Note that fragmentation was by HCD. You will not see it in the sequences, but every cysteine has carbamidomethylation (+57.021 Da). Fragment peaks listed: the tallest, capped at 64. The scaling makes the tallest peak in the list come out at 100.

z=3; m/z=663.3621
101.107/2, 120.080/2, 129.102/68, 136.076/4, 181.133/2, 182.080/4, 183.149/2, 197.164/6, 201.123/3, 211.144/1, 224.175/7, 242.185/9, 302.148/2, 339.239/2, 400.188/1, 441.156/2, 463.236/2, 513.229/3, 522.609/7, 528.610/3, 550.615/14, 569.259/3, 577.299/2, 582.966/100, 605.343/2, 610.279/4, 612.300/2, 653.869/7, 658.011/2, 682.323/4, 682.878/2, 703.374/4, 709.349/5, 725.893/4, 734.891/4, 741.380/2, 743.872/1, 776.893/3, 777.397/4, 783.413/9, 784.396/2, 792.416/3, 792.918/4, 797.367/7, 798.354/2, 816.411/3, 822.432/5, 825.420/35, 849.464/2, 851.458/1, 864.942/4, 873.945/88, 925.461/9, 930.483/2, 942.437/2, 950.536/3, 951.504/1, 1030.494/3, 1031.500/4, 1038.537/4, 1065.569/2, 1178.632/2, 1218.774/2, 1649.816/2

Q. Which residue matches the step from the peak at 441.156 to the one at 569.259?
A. The distance between the peaks is 128.103, which fits the residue mass of lysine (K), 128.095.

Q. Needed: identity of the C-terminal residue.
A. Tyrosine [Y].

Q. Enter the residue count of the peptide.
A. It contains 18 residues.

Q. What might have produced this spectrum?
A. KLPPASEQVIKDLKGSDY
P(correct): 99%
Alternatives: nothing close

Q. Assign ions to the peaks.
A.
a1 101.11
immonium Y 136.08
y1 182.08
int(LP-CO) 183.15
int(LP) 211.14
b2-H2O 224.18
b2 242.19
b3 339.24
y4 441.16
y8^2+ 463.24
int(PASEQ) 513.23
y15^3+ 550.62
y5 569.26
y16^3+ 582.97
int(PPASEQ) 610.28
int(PASEQV) 612.30
b12^2+ 653.87
y13^2+ 741.38
y14^2+ 776.89
y14^2+ iso1 777.40
y7 797.37
y15-H2O^2+ 816.41
y15^2+ 825.42
b8 851.46
y16-H2O^2+ 864.94
y16^2+ 873.95
y8 925.46
y17^2+ 930.48
b9 950.54
y9 1038.54
y15 1649.82